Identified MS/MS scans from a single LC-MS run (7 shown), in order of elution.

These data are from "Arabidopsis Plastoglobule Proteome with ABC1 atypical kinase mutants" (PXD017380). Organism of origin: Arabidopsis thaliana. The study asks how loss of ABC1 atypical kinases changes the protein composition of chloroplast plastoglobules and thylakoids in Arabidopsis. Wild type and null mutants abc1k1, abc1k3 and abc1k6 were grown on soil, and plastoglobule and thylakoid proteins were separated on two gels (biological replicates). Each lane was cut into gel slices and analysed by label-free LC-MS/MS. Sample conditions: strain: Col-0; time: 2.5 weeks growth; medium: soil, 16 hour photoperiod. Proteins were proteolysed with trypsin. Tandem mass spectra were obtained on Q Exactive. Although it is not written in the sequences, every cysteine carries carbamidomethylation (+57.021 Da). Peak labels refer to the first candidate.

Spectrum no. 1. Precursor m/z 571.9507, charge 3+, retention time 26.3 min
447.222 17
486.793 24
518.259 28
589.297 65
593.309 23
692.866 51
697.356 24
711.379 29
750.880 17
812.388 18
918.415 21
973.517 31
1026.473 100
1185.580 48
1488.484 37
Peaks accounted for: 447.222 (y4); 518.259 (y5); 589.297 (y6); 918.415 (y9); 1185.580 (y12); 697.356 (b7); 1026.473 (b10)
Best candidate: DVGEKPAVDDVAADANK (confidence 90%)

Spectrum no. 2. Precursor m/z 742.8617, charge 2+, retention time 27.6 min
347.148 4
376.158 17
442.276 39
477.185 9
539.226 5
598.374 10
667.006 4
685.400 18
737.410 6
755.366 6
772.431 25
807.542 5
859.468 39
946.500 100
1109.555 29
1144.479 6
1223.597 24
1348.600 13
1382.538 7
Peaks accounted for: 442.276 (y4); 598.374 (y6); 685.400 (y7); 772.431 (y8); 859.468 (y9); 946.500 (y10); 1109.555 (y11); 1223.597 (y12); 376.158 (b3); 539.226 (b4)
Best candidate: FNNYSSSSGVPVAR (confidence 99%)

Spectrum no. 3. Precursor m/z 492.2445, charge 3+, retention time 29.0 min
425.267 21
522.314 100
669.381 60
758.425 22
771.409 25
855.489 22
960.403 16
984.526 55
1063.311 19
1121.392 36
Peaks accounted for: 425.267 (y3); 522.314 (y4); 669.381 (y5); 855.489 (y7); 984.526 (y8)
Best candidate: AGQSM(ox)ESVFPHLR (confidence 90%)

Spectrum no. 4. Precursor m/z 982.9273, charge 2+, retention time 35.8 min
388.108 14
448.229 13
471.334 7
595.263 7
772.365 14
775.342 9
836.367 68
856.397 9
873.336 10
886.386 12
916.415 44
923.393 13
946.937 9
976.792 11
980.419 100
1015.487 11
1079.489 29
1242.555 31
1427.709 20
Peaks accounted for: 595.263 (y4); 836.367 (y7); 923.393 (y8); 980.419 (y9); 1079.489 (y10); 1242.555 (y11); 772.365 (y7-64); 1015.487 (y10-64)
Best candidate: IGFEEM(ox)YVGSPGSM(ox)WDK (confidence 90%)

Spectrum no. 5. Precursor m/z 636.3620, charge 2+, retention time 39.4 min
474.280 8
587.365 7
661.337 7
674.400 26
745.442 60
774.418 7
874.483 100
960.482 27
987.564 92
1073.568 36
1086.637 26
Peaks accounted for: 474.280 (y3); 587.365 (y4); 674.400 (y5); 745.442 (y6); 874.483 (y7); 987.564 (y8); 1086.637 (y9)
Best candidate: ANVLEASILWR (confidence 99%)

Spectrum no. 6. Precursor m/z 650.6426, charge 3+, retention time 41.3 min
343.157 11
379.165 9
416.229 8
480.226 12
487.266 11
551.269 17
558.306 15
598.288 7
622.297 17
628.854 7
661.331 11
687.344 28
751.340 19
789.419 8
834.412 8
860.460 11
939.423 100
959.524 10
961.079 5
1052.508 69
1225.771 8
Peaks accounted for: 480.226 (y4); 551.269 (y5); 622.297 (y6); 751.340 (y7); 661.331 (b5); 939.423 (b7); 1052.508 (b8); 416.229 (y4-64); 487.266 (y5-64); 687.344 (y7-64); 834.412 (y8-64)
Best candidate: EREFVYDLFEAATGM(ox)R (confidence 90%)

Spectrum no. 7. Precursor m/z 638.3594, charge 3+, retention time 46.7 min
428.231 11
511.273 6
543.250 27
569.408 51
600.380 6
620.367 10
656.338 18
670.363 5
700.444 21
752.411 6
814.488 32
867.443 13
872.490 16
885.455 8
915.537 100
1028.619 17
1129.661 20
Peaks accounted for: 569.408 (y5); 700.444 (y6); 814.488 (y7); 915.537 (y8); 1028.619 (y9); 1129.661 (y10); 543.250 (b4); 656.338 (b5); 885.455 (b7); 620.367 (y11-18^2); 867.443 (b7-18); 428.231 (internal-IQW)
Best candidate: DIQWLQTITNMPILVK (confidence 99%)